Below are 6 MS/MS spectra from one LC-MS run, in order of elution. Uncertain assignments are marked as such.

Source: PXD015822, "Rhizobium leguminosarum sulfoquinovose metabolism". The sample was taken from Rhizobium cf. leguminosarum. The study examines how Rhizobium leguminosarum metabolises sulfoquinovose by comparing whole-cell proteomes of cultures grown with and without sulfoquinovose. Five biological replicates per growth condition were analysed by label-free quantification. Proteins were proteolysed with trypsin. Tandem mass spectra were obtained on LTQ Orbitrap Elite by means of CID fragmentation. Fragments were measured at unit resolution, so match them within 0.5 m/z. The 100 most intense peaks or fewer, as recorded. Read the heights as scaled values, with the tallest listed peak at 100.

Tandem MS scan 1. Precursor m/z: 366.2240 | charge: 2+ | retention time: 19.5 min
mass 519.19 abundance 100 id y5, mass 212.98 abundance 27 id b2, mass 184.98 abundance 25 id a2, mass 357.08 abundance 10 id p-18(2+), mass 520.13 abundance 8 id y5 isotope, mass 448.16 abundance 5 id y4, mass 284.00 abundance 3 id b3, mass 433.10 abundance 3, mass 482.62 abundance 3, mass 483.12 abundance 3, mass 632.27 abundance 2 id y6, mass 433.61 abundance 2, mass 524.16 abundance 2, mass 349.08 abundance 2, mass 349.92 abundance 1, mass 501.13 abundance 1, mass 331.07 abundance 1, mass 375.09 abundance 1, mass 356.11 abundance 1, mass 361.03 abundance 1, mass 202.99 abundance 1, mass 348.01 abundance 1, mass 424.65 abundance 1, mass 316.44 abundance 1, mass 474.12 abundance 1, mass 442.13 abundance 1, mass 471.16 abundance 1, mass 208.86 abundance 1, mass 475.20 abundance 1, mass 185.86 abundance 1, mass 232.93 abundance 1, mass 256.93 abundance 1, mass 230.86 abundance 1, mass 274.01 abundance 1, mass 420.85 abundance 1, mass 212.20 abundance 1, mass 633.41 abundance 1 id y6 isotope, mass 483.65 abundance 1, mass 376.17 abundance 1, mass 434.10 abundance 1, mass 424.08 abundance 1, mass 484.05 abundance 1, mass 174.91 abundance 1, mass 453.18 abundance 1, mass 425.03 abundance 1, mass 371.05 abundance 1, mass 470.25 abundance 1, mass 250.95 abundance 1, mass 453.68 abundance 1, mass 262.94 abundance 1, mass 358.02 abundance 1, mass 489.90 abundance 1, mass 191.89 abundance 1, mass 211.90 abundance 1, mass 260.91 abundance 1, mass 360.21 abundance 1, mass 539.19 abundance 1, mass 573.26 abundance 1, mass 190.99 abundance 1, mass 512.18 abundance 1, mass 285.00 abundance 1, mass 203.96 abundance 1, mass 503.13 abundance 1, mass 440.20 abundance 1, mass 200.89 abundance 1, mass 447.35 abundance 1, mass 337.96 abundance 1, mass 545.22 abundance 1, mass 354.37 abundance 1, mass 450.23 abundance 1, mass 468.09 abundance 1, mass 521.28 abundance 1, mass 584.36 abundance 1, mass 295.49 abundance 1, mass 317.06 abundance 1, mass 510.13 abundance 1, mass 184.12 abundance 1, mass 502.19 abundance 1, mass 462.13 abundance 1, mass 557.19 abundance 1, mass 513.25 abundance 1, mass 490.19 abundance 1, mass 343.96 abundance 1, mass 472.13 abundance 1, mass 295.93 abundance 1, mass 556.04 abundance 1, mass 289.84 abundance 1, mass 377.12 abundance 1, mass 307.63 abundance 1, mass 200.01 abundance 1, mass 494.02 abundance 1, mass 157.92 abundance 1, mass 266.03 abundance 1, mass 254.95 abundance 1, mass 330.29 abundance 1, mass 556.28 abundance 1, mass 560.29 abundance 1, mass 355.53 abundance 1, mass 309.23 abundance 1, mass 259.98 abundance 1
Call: VIASSVR, 0.70; alternatively VIAVSSR, 0.10
Another sequence also explains some of the peaks.

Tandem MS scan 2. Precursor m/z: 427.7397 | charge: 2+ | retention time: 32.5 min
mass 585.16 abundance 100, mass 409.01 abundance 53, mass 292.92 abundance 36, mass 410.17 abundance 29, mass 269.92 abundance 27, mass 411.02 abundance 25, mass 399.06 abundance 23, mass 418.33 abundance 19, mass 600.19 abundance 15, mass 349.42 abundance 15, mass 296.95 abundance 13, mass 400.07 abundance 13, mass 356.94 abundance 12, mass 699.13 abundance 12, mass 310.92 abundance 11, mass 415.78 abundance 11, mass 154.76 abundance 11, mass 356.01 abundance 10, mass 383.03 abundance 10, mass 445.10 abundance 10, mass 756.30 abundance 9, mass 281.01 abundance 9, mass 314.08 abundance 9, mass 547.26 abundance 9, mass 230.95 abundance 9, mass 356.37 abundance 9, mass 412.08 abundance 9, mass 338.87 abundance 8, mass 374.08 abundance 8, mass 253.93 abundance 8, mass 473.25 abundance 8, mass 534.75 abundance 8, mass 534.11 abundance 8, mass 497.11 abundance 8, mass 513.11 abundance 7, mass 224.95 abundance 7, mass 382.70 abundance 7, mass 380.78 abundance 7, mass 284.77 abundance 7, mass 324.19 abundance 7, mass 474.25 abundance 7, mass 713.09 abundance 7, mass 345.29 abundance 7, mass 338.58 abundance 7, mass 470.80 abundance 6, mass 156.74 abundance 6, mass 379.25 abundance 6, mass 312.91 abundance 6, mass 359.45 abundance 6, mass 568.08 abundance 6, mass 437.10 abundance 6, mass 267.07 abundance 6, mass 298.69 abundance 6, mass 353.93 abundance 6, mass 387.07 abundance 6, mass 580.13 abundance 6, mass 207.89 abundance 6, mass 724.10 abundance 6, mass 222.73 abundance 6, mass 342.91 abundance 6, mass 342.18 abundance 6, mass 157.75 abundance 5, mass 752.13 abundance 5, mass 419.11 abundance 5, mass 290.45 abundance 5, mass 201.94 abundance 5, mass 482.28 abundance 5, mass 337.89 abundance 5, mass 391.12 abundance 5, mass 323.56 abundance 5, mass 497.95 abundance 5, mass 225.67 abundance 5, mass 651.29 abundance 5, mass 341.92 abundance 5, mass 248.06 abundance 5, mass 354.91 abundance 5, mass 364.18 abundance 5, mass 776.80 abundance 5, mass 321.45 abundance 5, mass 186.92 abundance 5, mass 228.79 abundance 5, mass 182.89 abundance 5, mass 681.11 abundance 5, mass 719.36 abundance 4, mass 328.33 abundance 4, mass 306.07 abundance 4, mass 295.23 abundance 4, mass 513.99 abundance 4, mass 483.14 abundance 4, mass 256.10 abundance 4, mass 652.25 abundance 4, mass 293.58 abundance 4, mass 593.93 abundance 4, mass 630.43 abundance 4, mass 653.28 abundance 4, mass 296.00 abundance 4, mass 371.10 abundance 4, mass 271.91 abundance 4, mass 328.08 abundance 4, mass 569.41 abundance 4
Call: none found

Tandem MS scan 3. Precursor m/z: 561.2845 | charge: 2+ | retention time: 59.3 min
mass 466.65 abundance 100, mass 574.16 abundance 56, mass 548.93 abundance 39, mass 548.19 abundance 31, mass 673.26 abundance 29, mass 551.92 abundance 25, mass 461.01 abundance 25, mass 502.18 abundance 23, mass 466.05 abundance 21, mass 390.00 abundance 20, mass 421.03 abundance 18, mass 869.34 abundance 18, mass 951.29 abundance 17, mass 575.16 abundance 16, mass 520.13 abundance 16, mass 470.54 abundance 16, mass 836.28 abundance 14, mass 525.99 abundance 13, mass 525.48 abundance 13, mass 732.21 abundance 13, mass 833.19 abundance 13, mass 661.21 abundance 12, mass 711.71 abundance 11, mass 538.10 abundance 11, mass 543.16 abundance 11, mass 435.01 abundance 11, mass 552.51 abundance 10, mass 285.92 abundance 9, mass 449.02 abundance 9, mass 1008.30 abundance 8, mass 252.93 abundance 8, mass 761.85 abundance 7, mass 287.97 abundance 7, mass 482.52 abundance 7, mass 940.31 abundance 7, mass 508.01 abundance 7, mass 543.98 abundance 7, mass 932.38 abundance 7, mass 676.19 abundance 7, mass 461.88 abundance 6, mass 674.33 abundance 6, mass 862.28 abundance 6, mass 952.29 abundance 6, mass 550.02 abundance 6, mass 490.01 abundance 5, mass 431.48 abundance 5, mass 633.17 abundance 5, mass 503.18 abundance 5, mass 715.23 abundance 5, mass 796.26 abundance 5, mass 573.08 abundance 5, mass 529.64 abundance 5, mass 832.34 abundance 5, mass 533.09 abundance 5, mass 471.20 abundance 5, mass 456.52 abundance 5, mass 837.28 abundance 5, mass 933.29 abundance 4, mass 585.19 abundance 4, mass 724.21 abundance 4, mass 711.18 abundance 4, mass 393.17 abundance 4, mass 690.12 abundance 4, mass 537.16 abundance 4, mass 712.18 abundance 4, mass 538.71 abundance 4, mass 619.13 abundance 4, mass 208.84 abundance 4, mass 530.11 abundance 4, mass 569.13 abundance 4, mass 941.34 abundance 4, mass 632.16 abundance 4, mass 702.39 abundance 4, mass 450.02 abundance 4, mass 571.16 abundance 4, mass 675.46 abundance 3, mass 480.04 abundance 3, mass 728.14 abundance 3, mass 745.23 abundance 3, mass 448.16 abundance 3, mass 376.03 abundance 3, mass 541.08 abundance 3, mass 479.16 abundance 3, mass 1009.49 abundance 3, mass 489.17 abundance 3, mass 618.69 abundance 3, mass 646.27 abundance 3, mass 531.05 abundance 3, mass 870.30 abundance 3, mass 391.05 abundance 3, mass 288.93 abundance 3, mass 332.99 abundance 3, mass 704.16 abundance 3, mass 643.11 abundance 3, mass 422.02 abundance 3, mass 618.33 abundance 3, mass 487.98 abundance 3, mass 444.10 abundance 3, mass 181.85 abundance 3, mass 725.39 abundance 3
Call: not identified

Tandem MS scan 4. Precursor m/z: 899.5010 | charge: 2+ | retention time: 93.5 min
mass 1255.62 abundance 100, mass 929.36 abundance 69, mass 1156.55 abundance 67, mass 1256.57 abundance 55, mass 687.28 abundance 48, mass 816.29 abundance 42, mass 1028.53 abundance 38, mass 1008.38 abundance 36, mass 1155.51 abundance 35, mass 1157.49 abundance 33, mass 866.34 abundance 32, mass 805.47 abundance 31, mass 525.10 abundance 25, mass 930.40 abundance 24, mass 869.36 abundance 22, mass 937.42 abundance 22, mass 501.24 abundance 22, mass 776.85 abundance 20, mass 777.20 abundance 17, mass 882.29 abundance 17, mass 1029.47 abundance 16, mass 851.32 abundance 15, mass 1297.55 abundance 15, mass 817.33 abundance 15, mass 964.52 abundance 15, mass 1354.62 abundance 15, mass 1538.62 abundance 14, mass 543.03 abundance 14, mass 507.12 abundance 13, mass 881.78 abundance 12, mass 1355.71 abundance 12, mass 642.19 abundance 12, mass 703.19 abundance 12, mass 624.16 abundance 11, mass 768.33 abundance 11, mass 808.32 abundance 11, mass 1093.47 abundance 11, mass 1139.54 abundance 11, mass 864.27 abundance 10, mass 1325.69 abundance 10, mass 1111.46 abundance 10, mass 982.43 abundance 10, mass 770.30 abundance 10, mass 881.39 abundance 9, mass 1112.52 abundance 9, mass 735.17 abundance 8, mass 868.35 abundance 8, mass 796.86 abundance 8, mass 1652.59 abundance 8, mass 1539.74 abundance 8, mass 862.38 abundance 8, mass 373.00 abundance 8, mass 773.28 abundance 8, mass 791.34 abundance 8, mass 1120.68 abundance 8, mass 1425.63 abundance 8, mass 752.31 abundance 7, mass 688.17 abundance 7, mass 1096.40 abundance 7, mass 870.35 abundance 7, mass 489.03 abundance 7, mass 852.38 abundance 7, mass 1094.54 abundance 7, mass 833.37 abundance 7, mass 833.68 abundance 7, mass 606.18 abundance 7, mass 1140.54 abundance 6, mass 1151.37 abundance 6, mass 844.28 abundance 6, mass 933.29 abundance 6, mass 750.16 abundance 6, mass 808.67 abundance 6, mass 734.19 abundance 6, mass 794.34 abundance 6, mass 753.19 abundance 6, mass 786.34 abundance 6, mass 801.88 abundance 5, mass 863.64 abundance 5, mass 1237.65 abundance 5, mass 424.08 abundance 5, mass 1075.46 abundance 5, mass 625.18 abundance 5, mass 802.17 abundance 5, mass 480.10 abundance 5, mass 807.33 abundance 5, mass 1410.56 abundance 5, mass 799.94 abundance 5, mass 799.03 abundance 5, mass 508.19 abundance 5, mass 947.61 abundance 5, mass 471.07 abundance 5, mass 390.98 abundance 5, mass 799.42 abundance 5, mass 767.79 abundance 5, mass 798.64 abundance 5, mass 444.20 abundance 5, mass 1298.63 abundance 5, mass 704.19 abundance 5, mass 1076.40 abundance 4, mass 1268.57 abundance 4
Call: unknown

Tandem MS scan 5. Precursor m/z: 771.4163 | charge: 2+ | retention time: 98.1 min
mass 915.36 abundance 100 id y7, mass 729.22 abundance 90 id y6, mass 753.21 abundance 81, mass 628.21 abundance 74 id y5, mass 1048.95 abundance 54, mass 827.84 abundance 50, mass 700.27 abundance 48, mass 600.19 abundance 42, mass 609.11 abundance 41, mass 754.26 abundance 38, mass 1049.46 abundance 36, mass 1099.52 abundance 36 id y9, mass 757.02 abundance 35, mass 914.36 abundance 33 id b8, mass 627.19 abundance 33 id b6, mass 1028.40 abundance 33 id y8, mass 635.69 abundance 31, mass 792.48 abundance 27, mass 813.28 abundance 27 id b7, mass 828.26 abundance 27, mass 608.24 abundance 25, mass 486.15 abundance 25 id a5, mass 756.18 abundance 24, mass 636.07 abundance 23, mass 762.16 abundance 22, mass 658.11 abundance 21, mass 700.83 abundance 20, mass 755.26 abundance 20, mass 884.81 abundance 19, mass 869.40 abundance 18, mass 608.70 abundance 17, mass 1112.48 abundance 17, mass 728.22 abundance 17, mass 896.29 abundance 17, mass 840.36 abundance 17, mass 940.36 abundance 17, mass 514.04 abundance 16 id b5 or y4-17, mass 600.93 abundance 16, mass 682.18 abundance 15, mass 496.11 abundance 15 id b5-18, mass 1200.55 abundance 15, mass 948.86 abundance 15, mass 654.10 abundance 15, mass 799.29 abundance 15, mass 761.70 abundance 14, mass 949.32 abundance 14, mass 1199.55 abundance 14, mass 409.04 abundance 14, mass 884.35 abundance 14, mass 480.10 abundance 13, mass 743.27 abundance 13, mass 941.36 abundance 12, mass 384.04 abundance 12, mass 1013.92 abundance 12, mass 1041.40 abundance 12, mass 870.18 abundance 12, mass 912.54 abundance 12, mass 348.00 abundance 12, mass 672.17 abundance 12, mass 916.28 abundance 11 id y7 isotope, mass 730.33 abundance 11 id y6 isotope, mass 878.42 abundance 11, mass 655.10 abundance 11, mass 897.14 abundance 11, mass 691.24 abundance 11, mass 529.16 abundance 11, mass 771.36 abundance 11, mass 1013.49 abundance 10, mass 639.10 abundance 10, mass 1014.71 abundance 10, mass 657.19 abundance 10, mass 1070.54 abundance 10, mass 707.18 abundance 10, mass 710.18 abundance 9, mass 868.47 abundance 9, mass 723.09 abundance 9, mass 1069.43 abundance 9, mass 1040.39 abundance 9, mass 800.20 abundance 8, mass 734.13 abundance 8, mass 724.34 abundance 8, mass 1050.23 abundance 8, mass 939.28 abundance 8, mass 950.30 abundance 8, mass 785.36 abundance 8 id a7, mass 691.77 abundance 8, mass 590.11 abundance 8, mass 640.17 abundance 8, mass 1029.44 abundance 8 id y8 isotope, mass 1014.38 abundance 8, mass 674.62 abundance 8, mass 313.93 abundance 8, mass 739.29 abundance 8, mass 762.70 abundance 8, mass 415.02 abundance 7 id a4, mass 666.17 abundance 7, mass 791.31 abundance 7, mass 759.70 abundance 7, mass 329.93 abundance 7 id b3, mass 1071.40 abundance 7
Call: ESLIALWTPDQLR, 0.55

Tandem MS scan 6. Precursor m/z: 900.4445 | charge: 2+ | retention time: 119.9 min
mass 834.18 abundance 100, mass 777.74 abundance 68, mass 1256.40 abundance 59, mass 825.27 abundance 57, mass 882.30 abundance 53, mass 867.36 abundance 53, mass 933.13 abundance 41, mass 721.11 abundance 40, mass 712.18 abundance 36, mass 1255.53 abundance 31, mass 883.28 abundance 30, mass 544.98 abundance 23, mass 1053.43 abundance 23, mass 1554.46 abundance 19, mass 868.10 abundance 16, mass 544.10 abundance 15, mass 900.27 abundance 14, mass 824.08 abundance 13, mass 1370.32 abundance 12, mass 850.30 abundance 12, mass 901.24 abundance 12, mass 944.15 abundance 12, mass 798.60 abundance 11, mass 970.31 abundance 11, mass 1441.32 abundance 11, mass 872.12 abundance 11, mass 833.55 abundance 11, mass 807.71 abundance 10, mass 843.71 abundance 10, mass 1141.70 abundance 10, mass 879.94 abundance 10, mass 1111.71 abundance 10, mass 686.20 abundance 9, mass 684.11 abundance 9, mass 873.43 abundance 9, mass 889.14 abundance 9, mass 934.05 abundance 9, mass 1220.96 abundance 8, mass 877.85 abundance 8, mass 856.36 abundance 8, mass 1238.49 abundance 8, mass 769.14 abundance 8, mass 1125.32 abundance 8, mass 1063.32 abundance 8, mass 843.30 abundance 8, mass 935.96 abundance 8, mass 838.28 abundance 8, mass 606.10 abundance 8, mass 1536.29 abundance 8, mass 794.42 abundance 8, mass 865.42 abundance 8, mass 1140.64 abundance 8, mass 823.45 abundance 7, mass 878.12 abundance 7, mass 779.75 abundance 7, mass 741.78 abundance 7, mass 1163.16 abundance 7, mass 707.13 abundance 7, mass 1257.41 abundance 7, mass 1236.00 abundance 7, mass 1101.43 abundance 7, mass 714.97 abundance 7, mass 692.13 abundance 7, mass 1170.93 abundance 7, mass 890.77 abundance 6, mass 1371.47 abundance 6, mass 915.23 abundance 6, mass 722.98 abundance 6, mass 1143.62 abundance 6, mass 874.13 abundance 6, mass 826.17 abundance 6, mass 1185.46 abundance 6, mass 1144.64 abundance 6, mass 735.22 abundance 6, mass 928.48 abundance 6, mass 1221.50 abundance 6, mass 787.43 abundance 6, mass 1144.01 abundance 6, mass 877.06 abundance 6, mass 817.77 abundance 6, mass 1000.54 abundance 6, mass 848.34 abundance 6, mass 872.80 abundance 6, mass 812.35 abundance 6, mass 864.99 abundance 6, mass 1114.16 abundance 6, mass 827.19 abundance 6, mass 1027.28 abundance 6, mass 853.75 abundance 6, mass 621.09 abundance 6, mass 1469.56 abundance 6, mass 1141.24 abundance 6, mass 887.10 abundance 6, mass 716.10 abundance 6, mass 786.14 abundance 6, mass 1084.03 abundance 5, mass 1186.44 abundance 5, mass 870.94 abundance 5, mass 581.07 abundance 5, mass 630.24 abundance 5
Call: not identified